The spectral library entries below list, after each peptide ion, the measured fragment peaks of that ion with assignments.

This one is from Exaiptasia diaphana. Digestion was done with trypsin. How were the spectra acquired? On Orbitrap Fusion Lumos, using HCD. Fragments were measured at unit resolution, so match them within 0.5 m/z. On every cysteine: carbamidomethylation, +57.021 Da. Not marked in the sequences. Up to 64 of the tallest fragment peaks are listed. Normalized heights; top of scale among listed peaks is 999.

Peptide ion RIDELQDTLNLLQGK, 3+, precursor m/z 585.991
120.1|791
129.1|675 <a1 or y1-H2O>
130.1|571
136.1|992
143.1|311
147.1|387 <y1>
157.1|254
159.0|473
175.1|284
183.1|249
185.1|377
187.1|375
199.1|371
201.2|353
204.2|291 <y2>
227.2|313
228.1|275
229.1|293
244.2|341
286.2|273
314.3|253 <b5²⁺ or y3-H2O>
315.2|244
326.3|371
329.5|253
332.3|332 <y3>
341.3|290
360.3|245
372.3|301
397.3|248
445.3|397 <y4>
457.3|253
472.3|242
473.3|362
510.3|281
514.3|847 <b4>
515.3|391 <b4 M+1>
529.1|251
540.5|266
551.3|241
553.3|261
554.4|248
558.4|568 <y5>
559.4|246 <y5 M+1>
568.4|399
569.3|424
571.4|999
572.4|463
577.5|302
615.4|304
627.4|635 <b5>
628.4|379
629.4|257
658.4|532
672.5|567 <y6>
673.5|346
743.5|294
755.5|393 <b6>
762.4|382
785.5|322 <y7>
786.5|269
870.4|614 <b7>
871.5|275 <b7 M+1>
927.5|249
971.5|256 <b8>
Confidence: 0.99

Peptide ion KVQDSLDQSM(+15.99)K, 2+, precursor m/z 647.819
129.2|899 <y1-H2O>
130.1|171
147.2|178 <y1>
171.1|198
175.1|189
185.2|105
199.1|121
228.2|132 <b2>
230.1|108
471.4|114 <b4>
486.8|292
487.6|138
495.5|104
501.5|110
509.4|131 <y4>
510.3|121
525.4|126
542.3|169
543.3|120
553.5|100
560.5|125
565.2|101
574.2|118
575.3|100
583.6|129
586.7|140
593.0|107
594.0|101
595.0|134
598.4|129
606.6|166
607.4|265
611.1|113
615.2|190
616.1|999
617.2|107
620.8|108
623.0|127
624.2|121
625.4|140
629.4|137
630.6|172
638.7|301 <precursor-H2O²⁺>
639.5|255
748.1|165
778.5|115
786.5|119 <b7>
787.5|100
796.6|122
805.7|401
813.7|117
814.7|151
824.4|129 <y7>
858.5|103
862.5|153
863.4|115
933.9|220
934.6|177
939.4|101 <y8>
1003.5|128
1018.6|117
1050.6|132
1067.6|123 <y9>
1102.6|103
Confidence: 0.99

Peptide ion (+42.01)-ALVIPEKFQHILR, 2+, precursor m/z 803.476
120.1|327 <immonium F>
129.2|203
130.2|97
136.1|293
143.2|109
147.1|96
159.1|121
171.1|82
175.2|189 <y1>
183.2|99
185.2|108
187.2|94
199.2|227 <a2>
201.1|131
213.1|97
215.2|81
226.2|83
227.1|715 <b2>
228.2|111
244.2|132
249.2|205
272.2|111
274.2|81
277.2|86
298.2|188 <a3>
312.2|112
326.3|500 <b3>
327.3|87
355.2|90
356.2|313
357.2|100
407.3|161 <y6²⁺>
416.4|81
441.3|86
469.2|93
471.4|97
488.3|86
517.4|118
548.3|106
584.4|311 <y9²⁺>
585.1|102
640.7|108
656.5|101
660.4|96
665.6|252 <b6>
666.5|85 <y5>
703.4|169
813.5|98 <y6>
861.5|465
862.5|222
863.5|88
941.6|126 <y7>
974.6|346
975.6|141
976.6|130
1021.5|205
1103.6|356
1104.6|184
1167.7|999 <y9>
1168.7|573 <y9 M+1>
1232.7|150
1280.8|158 <y10>
1329.7|257
1330.7|113
Confidence: 0.99

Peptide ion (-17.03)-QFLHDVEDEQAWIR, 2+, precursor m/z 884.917
110.2|230 <immonium H>
120.1|153 <immonium F>
129.1|107
130.1|104
136.2|107
147.2|67
159.1|154 <immonium W>
175.1|280 <y1>
185.1|64
201.2|67
223.2|70
244.2|72
251.2|92
253.1|226
258.2|79
274.1|65
288.3|103 <y2>
366.3|79
443.4|64
474.3|125 <y3>
481.3|454 <a4>
482.4|124
509.4|406 <b4>
510.3|105 <b4 M+1>
545.4|135 <y4>
596.4|92 <a5>
597.4|66
624.4|836 <b5>
625.4|208 <b5 M+1>
655.4|65 <y5-H2O>
673.5|176 <y5>
690.5|109 <y11-H2O²⁺>
695.5|128 <a6>
699.4|499 <y11²⁺>
700.0|299
723.4|265 <b6>
724.4|98 <b6 M+1>
756.1|129 <y12²⁺>
802.5|446 <y6>
803.5|198 <y6 M+1>
820.4|285 <y13-H2O²⁺>
821.3|124
852.4|172 <b7>
853.4|70 <b7 M+1>
867.6|84
875.8|118 <precursor-H2O²⁺>
876.4|158
917.6|331 <y7>
918.6|130 <y7 M+1>
967.5|166 <b8>
968.5|81 <b8 M+1>
1028.5|107 <y8-H2O>
1046.5|730 <y8>
1047.5|334 <y8 M+1>
1096.5|94 <b9>
1145.6|701 <y9>
1146.6|315 <y9 M+1>
1224.5|85 <b10>
1225.6|71 <b10 M+1>
1243.6|94 <y10-NH3>
1260.7|999 <y10>
1261.6|585 <y10 M+1>
1295.6|91 <b11>
1397.7|90 <y11>
Confidence: 0.99

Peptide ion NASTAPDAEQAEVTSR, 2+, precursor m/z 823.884
126.1|41
129.2|42
141.1|35
158.1|99 <a2 or y1-NH3>
171.1|61
175.2|36 <y1>
186.2|196 <b2>
204.1|29
212.2|30
213.1|30
242.2|74
255.1|76
257.2|54
273.2|30 <b3>
284.2|36
293.2|39
299.2|32
311.2|62
329.2|31
338.2|88
339.2|38
340.2|43
356.2|117 <b4-H2O>
363.3|65 <y3>
364.2|37
382.3|41
392.2|35
409.3|35
410.3|44
413.2|30
427.2|72 <b5-H2O>
428.3|38
445.3|50
462.3|60 <y4>
514.2|34 <a6>
525.4|35 <b6-NH3>
541.3|30
591.4|46 <y5>
592.9|34
602.0|206 <y11²⁺>
637.6|35 <y12²⁺>
662.4|65 <y6>
772.5|30 <y7-H2O>
790.5|116 <y7>
806.5|41
815.5|30
919.5|65 <y8>
933.6|34
976.7|30
990.5|196 <y9>
991.5|94 <y9 M+1>
1027.9|41
1105.6|82 <y10>
1106.6|29 <y10 M+1>
1135.1|37
1184.6|36 <y11-H2O>
1185.6|42
1202.6|999 <y11>
1203.7|487 <y11 M+1>
1273.7|128 <y12>
1274.7|89 <y12 M+1>
1374.7|67 <y13>
1375.8|36 <y13 M+1>
1461.7|29 <y14>
Confidence: 0.99